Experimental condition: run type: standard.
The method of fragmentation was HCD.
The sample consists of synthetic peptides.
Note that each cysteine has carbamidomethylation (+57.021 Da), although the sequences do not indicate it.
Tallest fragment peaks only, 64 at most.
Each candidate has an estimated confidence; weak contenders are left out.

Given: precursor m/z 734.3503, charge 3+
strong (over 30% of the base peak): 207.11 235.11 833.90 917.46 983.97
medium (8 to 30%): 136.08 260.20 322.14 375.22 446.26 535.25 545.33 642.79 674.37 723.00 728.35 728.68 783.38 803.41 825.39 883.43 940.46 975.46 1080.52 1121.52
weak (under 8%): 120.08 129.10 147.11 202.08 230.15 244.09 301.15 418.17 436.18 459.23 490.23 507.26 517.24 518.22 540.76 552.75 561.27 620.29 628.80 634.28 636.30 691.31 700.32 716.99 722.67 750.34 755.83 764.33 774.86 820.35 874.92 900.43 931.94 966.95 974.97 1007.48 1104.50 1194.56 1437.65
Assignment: SFSNVTKQDNYNEEVADLK (almost certain)
Share of listed intensity explained: 95%
Assignments:
120.08,immonium F
129.10,y1-H2O
136.08,immonium Y
147.11,y1
202.08,int SN
207.11,a2
230.15,int TK
235.11,b2
244.09,int QD
260.20,y2
301.15,int SNV
322.14,b3
375.22,y3
418.17,b4-H2O
436.18,b4
446.26,y4
459.23,y8²⁺
507.26,a5
517.24,b5-H2O
518.22,b5-NH3
535.25,b5
540.76,y9²⁺
545.33,y5
552.75,b10-NH3²⁺
561.27,b10²⁺
634.28,b11-NH3²⁺
636.30,b6
642.79,b11²⁺
674.37,y6
691.31,b12-NH3²⁺
728.35,precursor-H2O³⁺
728.68,precursor-NH3³⁺
755.83,b13-NH3²⁺
764.33,b13²⁺
774.86,y13-NH3²⁺
783.38,y13²⁺
803.41,y7
820.35,b14-NH3²⁺
825.39,y14-NH3²⁺
833.90,y14²⁺
874.92,y15-NH3²⁺
883.43,y15²⁺
900.43,y8-NH3
917.46,y8
931.94,y16-NH3²⁺
940.46,y16²⁺
974.97,y17-H2O²⁺
975.46,y17-NH3²⁺
983.97,y17²⁺
1007.48,b9
1080.52,y9
1104.50,b10-NH3
1121.52,b10
1194.56,y10
1437.65,y12